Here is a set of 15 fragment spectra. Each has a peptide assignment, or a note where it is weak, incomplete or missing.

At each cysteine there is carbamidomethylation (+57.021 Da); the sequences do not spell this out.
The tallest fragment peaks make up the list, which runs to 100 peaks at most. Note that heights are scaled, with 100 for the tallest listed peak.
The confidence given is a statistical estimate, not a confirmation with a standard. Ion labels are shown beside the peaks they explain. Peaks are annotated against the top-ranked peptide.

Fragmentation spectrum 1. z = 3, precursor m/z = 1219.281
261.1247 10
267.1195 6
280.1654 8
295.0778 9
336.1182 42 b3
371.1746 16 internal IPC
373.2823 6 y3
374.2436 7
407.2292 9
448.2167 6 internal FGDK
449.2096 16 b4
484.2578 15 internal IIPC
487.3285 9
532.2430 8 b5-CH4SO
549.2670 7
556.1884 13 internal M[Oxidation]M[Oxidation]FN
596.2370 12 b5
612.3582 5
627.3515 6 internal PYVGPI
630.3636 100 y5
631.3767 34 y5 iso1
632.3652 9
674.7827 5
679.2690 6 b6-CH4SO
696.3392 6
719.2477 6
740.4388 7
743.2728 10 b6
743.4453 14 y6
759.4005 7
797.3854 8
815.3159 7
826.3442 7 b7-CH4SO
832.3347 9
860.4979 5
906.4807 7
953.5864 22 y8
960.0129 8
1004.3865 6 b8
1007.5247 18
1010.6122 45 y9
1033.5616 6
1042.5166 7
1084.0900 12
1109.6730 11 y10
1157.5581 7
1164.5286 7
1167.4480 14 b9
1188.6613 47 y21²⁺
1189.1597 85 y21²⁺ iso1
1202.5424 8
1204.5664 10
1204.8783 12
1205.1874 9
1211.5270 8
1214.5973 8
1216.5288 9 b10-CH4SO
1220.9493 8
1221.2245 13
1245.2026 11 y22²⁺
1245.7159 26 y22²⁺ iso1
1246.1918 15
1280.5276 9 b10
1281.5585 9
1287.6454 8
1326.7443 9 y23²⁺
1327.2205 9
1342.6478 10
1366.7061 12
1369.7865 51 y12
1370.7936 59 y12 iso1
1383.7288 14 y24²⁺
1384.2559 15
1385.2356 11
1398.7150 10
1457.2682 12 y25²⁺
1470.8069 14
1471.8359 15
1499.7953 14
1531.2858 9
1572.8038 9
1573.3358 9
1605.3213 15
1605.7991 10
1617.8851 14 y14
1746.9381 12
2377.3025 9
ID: DGYIM[Oxidation]M[Oxidation]FNYLPITFGDKFTPYVGPIIPCILK
Confidence in the match: 0.99
Matched intensity: 60%; From protein: Stalled ribosome sensor GCN1 (GCN1, Q92616); Location: 1754-1784; Taxon: Homo sapiens; Order not fixed by the main ion series: D1-Y3, P11-K17, F18-T19, P20-Y21, P24-I25, P27-C28, I29-K31

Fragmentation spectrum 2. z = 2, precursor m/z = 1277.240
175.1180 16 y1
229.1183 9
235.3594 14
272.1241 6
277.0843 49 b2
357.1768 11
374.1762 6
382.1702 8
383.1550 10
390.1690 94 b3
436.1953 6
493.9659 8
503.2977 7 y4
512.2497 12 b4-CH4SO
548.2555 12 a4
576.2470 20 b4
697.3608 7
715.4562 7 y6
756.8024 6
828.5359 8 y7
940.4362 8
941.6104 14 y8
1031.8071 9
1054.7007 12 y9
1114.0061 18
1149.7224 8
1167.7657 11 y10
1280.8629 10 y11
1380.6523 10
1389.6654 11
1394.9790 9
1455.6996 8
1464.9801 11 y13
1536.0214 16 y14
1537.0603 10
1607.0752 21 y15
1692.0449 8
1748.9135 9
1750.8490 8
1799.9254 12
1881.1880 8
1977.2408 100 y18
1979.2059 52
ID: M[Oxidation]ELWPCLAAALLLLLLLVQLSR isolated at M+1
Confidence in the match: 0.99
Matched intensity: 60%; From protein: 1-acyl-sn-glycerol-3-phosphate acyltransferase beta (AGPAT2, O15120); Location: 1-22; Taxon: Homo sapiens; Order not fixed by the main ion series: M1-E2, P5-L7, A10-L11, L17-V18, Q19-S21

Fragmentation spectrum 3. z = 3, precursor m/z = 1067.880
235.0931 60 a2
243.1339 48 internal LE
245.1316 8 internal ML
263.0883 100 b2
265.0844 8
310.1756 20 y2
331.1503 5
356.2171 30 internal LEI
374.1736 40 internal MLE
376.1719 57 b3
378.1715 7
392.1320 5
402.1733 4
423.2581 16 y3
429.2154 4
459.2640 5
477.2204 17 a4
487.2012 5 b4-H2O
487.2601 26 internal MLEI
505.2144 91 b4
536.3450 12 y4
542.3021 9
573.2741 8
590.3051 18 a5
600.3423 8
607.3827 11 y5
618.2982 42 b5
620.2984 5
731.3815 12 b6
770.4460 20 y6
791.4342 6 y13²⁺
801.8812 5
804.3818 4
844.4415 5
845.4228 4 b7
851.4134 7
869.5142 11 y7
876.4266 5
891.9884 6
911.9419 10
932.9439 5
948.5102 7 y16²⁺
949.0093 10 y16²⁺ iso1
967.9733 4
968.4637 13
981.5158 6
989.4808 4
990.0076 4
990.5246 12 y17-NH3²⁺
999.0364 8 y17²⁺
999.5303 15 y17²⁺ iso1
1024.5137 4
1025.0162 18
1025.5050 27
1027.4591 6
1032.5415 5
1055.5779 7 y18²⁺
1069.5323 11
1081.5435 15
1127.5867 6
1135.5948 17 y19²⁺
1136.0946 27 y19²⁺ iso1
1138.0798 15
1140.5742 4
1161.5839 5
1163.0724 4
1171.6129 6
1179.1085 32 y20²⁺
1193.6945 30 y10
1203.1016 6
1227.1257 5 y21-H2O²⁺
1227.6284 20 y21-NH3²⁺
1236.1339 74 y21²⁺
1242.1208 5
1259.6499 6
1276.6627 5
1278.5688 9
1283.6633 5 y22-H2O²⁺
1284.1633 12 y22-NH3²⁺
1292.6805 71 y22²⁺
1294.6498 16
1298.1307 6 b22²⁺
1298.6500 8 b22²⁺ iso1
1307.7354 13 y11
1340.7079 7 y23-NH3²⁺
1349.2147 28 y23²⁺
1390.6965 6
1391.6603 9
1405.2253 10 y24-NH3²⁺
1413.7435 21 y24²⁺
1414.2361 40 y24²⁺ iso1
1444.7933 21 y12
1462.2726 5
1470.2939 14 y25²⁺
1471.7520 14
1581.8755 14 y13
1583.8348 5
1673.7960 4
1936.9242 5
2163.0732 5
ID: MMLEIINSCLTNSLHHNPNLVYALLYK
Confidence in the match: 0.99
Matched intensity: 76%; From protein: Dymeclin (DYM, Q7RTS9); Location: 534-560; Taxon: Homo sapiens; Order not fixed by the main ion series: N12-L14, P18-L20, Y26-K27

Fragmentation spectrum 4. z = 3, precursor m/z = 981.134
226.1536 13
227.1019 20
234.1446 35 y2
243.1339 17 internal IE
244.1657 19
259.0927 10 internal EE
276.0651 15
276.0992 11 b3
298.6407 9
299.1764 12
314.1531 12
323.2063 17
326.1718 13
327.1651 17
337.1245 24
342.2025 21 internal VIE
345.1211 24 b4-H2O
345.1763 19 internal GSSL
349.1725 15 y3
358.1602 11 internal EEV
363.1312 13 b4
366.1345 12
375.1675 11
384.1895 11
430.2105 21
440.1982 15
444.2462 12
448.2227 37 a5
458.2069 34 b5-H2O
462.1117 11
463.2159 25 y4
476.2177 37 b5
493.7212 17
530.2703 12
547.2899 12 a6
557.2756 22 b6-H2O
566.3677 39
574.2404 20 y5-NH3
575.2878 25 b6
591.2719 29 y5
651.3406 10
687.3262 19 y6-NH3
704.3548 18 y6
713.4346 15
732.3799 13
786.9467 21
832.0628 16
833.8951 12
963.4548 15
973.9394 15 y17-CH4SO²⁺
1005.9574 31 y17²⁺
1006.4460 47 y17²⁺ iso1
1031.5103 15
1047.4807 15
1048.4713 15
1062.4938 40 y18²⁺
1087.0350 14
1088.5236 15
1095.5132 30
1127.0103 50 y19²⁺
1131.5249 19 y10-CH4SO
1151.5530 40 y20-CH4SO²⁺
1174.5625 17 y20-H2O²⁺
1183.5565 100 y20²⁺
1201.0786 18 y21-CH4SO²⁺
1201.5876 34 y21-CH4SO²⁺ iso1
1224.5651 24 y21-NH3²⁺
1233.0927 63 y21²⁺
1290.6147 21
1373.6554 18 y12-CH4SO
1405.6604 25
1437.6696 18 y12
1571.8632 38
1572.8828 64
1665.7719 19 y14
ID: MGSSLVIEISEEEVNKM[Oxidation]ESQLQNDSK isolated at M+1
Confidence in the match: 0.99
Matched intensity: 60%; From protein: Structural maintenance of chromosomes protein 4 (SMC4, Q9NTJ3); Location: 763-788; Taxon: Homo sapiens; Order not fixed by the main ion series: M1-S3, S10-E12, E13-V14, N15-Q20, S25-K26

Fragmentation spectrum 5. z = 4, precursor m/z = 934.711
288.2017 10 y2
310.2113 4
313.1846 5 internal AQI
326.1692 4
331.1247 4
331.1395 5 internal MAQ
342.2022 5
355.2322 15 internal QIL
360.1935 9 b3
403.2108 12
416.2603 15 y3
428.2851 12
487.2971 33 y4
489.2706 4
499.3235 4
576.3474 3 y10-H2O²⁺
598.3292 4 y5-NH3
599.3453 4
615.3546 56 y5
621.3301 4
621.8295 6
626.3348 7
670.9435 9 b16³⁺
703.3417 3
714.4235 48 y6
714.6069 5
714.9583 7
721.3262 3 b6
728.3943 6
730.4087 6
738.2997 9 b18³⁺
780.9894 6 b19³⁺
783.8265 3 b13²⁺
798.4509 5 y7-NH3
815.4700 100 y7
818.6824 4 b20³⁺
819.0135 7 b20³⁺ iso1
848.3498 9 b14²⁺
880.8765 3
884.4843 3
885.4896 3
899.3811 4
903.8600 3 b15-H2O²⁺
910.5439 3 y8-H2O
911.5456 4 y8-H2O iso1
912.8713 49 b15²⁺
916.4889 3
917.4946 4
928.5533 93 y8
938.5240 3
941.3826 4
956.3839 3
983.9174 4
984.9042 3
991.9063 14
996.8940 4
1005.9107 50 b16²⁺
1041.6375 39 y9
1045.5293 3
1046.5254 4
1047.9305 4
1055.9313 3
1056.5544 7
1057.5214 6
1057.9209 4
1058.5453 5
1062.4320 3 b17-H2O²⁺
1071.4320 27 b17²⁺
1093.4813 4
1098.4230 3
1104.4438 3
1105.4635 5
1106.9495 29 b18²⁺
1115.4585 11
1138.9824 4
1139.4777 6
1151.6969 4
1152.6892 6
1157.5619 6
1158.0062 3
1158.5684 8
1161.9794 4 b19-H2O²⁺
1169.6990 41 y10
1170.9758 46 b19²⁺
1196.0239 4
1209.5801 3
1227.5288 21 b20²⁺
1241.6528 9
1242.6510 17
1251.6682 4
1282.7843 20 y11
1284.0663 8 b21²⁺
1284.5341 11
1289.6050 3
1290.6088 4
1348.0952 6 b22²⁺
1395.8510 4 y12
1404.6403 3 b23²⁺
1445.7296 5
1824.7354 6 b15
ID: M[Oxidation]VLTEMPHHSEEEEEWMAQILQILTVQAQLR
Confidence in the match: 0.75
Alternatives: MVLTEM[Oxidation]PHHSEEEEEWMAQILQILTVQAQLR (0.25)
Localization is not certain.
From protein: Stalled ribosome sensor GCN1 (GCN1, Q92616); Location: 987-1017; Taxon: Homo sapiens

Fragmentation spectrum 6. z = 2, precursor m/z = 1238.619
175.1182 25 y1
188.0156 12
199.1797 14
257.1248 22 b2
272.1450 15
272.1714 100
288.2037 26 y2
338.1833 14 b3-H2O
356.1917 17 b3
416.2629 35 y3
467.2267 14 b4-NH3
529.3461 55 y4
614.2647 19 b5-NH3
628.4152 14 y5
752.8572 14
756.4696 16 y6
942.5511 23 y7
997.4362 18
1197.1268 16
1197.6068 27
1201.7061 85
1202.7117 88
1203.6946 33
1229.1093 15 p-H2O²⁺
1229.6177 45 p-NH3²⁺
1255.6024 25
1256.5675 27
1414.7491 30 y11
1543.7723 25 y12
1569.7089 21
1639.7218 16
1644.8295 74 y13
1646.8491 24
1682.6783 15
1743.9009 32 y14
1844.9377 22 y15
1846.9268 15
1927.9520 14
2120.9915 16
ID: QQVQM[Oxidation]TVTETNQEWQVLQLR isolated at M+1
Confidence in the match: 0.99
Matched intensity: 47%; From protein: TATA-binding protein-associated factor 172 (BTAF1, O14981); Location: 836-855; Taxon: Homo sapiens; Order not fixed by the main ion series: Q4-M5, T10-E13

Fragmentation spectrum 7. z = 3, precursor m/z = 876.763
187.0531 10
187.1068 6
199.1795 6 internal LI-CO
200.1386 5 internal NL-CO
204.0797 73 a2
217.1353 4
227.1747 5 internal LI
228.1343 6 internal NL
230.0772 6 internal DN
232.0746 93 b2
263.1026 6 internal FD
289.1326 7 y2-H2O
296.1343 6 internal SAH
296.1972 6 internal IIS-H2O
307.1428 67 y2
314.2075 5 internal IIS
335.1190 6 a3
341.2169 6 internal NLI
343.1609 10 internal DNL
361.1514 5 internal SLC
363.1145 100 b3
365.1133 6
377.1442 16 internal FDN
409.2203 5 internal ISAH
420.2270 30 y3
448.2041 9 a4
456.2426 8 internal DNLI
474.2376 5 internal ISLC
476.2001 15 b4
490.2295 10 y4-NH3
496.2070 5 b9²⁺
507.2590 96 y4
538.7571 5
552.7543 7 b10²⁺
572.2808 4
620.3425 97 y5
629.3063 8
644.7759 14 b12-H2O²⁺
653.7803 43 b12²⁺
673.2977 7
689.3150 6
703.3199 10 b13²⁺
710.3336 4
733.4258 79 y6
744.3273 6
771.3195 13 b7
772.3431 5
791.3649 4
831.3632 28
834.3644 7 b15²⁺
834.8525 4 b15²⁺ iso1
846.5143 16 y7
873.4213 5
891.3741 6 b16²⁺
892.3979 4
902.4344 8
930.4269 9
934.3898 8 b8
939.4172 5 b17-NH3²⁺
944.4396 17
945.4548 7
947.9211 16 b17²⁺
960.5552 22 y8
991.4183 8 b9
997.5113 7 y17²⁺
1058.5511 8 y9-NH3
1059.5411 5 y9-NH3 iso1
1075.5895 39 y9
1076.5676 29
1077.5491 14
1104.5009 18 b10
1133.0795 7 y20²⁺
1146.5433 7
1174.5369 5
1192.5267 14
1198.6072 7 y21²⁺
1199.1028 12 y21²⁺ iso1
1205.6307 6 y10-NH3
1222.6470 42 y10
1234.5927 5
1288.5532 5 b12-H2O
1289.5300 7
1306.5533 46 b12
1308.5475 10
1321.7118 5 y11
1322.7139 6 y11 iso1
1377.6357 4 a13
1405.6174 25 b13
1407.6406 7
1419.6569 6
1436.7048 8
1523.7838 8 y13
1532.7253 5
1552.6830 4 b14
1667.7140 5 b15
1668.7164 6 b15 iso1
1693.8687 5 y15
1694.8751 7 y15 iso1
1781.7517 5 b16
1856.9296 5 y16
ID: CAMISAHYGLSDVFDNLIISLCK isolated at M+1
Confidence in the match: 0.99
Matched intensity: 82%; From protein: Golgi-specific brefeldin A-resistance guanine nucleotide exchange factor 1 (GBF1, Q92538); Location: 962-984; Taxon: Homo sapiens; Order not fixed by the main ion series: C1-A2, S5-A6, S11-D12, C22-K23

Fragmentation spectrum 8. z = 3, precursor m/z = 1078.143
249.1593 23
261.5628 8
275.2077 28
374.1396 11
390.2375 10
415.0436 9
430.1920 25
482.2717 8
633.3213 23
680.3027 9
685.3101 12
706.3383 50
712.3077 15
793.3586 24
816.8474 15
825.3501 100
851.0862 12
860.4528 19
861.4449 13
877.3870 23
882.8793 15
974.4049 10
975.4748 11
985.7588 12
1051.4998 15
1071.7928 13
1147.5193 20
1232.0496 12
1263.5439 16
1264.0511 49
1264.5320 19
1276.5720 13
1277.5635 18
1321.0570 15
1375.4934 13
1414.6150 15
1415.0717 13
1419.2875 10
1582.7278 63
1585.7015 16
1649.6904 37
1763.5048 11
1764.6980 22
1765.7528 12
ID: unknown

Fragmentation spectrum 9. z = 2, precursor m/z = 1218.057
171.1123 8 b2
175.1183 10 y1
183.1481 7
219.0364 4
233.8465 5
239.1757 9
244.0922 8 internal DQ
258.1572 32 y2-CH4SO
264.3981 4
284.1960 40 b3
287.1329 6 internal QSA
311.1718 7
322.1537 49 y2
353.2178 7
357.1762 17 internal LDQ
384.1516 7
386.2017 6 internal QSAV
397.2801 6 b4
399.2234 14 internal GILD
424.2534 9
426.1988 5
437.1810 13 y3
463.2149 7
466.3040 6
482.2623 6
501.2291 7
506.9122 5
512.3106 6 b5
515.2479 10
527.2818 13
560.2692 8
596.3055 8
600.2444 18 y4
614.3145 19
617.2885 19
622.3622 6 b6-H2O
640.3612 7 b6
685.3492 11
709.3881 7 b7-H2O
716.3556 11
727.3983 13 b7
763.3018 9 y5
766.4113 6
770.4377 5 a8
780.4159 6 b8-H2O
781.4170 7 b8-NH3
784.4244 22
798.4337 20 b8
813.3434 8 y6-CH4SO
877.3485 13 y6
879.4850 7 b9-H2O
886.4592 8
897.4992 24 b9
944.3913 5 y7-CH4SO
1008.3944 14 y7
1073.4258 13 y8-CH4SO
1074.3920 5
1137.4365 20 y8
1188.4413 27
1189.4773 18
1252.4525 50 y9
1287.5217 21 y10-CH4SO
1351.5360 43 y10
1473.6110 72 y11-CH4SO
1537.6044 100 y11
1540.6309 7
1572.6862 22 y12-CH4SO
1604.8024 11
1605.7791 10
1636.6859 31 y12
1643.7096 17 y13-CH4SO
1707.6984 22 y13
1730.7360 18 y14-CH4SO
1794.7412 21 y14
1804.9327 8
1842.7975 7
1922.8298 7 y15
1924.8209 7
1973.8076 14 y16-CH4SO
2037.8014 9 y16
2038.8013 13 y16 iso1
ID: IGILDQSAVWVDEMNYYDM[Oxidation]R isolated at M+1
Confidence in the match: 0.99
Matched intensity: 73%; From protein: Exocyst complex component 2 (EXOC2, Q96KP1); Location: 98-117; Taxon: Homo sapiens; Order not fixed by the main ion series: I1-G2

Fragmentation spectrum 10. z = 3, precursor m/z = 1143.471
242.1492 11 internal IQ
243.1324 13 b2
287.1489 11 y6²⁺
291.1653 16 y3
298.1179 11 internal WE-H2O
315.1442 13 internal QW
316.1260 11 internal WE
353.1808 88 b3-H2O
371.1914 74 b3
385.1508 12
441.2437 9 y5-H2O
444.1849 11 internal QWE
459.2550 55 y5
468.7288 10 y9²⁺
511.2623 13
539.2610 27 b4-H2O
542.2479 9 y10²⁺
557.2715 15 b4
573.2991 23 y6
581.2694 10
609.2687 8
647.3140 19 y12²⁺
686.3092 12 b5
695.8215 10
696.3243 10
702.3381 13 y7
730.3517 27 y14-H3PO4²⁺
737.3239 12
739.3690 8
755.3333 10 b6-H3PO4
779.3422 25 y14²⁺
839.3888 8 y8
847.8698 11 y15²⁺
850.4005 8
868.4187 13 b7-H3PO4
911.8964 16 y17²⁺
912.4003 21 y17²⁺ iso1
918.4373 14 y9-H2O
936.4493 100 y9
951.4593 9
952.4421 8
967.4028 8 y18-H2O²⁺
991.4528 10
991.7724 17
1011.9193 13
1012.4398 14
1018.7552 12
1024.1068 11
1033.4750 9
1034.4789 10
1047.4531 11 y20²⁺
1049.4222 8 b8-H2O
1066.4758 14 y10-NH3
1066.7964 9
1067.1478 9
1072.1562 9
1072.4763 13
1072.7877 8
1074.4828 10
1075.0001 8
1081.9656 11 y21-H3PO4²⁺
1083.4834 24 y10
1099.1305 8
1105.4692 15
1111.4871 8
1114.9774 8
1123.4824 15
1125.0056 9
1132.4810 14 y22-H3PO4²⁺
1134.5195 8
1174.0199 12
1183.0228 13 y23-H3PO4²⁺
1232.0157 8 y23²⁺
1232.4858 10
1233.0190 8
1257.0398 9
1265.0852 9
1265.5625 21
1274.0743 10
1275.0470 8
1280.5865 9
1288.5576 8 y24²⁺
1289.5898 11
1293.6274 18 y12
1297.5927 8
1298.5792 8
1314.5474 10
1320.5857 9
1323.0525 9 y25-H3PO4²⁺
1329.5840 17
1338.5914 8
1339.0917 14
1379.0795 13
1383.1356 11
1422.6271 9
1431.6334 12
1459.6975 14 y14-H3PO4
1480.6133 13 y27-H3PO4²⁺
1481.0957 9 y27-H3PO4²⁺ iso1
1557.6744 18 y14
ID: EIQWES[Phospho]LTTS[Phospho]AAEGAHPS[Phospho]PLM[Oxidation]PHENPASGK
Confidence in the match: 0.80
Alternatives: EIQWES[Phospho]LTT[Phospho]SAAEGAHPS[Phospho]PLM[Oxidation]PHENPASGK (0.15)
Localization is not certain.
From protein: G-protein coupled receptor 143 (GPR143, P51810); Location: 326-355; Taxon: Homo sapiens

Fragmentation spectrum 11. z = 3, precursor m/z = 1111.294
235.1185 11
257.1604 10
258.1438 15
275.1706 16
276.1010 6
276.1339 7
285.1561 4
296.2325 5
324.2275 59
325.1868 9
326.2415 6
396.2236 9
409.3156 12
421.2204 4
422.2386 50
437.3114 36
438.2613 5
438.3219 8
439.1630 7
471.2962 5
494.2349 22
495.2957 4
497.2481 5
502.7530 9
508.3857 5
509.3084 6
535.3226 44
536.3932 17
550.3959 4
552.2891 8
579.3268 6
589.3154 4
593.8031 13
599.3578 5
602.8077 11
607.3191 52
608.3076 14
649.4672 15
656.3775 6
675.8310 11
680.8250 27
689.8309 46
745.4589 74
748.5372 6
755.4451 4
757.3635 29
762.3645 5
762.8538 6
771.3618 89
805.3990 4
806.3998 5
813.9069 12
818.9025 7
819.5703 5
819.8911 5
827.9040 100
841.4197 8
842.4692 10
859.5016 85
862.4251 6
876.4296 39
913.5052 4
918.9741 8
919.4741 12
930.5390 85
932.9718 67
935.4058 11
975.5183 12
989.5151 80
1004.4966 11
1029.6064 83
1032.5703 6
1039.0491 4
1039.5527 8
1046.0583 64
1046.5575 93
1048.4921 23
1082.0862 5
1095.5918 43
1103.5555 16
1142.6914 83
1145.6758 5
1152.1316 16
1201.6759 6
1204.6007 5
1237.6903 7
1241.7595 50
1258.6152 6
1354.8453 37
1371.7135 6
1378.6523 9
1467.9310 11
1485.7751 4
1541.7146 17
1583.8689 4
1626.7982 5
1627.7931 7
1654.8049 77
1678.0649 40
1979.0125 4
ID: unassigned

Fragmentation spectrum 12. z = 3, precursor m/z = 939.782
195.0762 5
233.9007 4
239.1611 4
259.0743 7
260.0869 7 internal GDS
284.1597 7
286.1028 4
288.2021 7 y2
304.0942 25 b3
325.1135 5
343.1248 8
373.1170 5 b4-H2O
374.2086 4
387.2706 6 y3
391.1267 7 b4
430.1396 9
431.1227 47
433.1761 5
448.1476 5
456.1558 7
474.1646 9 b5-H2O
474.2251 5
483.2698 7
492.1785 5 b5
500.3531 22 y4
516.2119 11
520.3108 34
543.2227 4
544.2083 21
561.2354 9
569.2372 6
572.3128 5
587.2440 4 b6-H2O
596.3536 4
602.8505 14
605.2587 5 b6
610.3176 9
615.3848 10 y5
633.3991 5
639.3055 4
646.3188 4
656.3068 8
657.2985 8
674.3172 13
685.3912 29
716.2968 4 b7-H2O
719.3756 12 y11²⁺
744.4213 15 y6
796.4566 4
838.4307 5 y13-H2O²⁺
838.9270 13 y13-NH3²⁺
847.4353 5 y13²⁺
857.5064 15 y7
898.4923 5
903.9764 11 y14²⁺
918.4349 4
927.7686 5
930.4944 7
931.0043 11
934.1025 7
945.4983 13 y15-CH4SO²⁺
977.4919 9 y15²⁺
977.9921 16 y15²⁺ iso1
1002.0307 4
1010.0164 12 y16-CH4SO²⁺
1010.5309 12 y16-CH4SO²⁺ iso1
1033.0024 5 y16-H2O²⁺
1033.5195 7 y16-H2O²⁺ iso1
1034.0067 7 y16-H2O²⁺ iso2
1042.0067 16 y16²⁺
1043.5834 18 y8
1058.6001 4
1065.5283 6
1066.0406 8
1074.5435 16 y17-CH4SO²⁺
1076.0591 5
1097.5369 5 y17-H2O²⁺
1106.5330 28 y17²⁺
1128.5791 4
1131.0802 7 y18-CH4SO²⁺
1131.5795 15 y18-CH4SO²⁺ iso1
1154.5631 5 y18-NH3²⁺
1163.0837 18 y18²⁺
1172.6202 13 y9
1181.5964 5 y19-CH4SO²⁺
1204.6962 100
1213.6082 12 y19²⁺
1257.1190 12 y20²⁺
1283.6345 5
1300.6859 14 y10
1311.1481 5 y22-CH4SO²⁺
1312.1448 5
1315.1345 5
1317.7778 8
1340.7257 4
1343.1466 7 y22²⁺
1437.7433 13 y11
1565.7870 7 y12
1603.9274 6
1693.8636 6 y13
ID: MGDSTLEEM[Oxidation]IQQHQEWLEDLVIR isolated at M+1
Confidence in the match: 0.99
Matched intensity: 48%; From protein: TATA-binding protein-associated factor 172 (BTAF1, O14981); Location: 323-345; Taxon: Homo sapiens; Order not fixed by the main ion series: G2-D3, I22-R23

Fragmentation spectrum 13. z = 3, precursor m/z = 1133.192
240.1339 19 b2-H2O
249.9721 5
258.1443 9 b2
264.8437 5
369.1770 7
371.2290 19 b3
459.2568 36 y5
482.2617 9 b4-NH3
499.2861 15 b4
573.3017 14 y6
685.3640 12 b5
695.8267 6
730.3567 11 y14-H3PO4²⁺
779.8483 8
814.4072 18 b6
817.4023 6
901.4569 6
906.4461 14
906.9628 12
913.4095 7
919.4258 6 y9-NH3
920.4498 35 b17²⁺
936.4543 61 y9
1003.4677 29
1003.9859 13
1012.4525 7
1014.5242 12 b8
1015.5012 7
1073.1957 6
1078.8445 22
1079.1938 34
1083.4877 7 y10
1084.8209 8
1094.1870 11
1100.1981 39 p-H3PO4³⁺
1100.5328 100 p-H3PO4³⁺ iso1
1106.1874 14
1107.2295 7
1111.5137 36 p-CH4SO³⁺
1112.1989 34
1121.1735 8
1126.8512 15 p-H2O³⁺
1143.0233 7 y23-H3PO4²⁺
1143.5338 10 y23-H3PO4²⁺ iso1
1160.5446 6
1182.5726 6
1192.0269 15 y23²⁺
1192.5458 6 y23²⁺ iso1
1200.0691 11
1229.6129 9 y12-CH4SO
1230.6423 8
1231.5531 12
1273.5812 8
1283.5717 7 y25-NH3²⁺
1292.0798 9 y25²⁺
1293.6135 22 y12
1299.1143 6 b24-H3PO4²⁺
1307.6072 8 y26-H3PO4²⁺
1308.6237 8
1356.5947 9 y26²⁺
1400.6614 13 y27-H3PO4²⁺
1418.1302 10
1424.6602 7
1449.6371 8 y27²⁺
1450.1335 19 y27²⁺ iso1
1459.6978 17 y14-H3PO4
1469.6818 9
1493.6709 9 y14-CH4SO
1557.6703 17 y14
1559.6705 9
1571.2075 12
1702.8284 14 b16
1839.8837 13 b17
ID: KEIQWESLTTSAAEGAHPS[Phospho]PLM[Oxidation]PHENPASGK isolated at M+1
Confidence in the match: 0.99
Matched intensity: 65%; From protein: G-protein coupled receptor 143 (GPR143, P51810); Location: 325-355; Taxon: Homo sapiens; Order not fixed by the main ion series: K1-E2, S7-L8, T9-A16, P18-S19, P20-L21, P23-E25, P27-K31

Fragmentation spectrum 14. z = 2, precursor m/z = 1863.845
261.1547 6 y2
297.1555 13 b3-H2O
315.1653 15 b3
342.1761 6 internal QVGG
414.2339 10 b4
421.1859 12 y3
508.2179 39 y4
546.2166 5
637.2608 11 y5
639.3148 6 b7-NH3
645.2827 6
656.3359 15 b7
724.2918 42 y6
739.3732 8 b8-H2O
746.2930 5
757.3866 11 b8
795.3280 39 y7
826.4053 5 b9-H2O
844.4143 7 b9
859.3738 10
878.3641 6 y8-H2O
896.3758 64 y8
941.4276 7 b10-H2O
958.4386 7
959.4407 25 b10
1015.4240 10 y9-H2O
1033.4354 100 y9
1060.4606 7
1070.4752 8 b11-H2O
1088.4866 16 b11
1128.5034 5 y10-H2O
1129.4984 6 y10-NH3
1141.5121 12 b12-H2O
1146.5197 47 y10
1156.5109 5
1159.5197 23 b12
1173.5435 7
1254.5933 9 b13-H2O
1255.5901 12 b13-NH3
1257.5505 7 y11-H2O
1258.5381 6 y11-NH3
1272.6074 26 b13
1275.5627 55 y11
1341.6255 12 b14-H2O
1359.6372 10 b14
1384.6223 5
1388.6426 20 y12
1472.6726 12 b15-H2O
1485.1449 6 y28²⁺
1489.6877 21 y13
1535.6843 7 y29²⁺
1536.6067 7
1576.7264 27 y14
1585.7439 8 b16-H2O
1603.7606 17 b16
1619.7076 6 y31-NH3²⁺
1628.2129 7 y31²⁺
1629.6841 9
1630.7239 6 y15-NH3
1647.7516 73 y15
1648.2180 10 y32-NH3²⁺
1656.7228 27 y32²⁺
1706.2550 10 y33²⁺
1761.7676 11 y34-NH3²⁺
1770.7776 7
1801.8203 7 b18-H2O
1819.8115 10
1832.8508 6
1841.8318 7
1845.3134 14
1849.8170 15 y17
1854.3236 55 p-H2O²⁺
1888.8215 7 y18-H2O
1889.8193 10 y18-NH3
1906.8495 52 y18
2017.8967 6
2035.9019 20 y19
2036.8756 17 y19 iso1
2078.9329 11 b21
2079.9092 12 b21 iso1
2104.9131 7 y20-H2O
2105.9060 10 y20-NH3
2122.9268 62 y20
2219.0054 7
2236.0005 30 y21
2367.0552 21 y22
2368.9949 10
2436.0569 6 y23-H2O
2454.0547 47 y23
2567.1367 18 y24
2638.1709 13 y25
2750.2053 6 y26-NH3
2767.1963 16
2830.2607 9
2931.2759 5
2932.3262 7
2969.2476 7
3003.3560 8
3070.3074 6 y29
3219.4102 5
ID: VSQVGGQTSDEALSMLSEGSDASTIEIHTASESCNK isolated at M+1
Confidence in the match: 0.99
Matched intensity: 88%; From protein: G-protein coupled receptor 143 (GPR143, P51810); Location: 356-391; Taxon: Homo sapiens; Order not fixed by the main ion series: V1-Q3, G6-Q7, S20-D21, N35-K36

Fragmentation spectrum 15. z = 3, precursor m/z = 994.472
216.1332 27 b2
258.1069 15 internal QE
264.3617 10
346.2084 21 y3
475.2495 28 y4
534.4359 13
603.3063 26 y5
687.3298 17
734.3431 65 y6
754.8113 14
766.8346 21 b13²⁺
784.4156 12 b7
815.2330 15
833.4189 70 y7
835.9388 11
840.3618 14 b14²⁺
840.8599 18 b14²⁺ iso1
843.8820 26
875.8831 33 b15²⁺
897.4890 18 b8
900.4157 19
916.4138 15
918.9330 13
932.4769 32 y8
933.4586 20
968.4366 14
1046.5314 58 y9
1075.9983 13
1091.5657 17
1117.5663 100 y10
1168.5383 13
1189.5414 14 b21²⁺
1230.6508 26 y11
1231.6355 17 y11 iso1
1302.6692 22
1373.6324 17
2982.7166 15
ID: SKPDKDLLM[Oxidation]EEDDM[Oxidation]ALANVVMQEAQK isolated at M+1
Confidence in the match: 0.99
Matched intensity: 68%; From protein: Condensin-2 complex subunit D3 (NCAPD3, P42695); Location: 1161-1186; Taxon: Homo sapiens; Order not fixed by the main ion series: S1-K2, P3-L7, M9-D13, A24-K26

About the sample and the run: Species: Homo sapiens. Recorded on Q Exactive.